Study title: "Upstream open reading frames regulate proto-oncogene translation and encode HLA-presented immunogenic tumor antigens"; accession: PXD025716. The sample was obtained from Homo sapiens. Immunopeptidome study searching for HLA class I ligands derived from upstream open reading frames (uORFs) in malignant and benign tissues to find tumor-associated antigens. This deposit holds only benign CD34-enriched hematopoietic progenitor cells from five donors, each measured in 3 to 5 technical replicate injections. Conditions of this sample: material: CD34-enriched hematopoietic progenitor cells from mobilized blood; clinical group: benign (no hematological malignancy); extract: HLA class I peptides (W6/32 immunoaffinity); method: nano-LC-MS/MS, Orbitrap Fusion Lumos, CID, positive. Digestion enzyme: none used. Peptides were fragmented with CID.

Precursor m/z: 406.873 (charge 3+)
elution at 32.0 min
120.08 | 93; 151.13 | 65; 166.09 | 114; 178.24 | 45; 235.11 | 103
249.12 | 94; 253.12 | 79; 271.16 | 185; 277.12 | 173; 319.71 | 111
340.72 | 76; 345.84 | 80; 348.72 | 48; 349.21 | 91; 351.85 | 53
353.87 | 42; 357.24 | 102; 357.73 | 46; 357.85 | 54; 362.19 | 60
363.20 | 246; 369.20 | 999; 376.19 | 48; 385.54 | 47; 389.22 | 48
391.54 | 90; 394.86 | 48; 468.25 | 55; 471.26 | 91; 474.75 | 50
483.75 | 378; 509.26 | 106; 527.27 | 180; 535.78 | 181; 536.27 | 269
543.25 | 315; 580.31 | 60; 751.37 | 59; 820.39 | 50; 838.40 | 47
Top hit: HRFFYSKSF
Certainty: 99%
Alternative assignments: none found
PTMs: none
Calculated mass: 1217.5982 Da
Explained intensity: 25%
Source protein: Cyclin-L1 (CCNL1, Q9UK58)
Position in protein: 112-120
Species: Homo sapiens
Neutral mass: 1217.597 Da
Order not fixed by the main ion series: H1-Y5
Fragment annotation:
immonium F	120.08
y1	166.09
y2-H2O	235.11
y2	253.12
b5++	376.19
y4	468.25
b7-H2O++	474.75
b7++	483.75
b8++	527.27
b5	751.37
b6-H2O	820.39
b6	838.40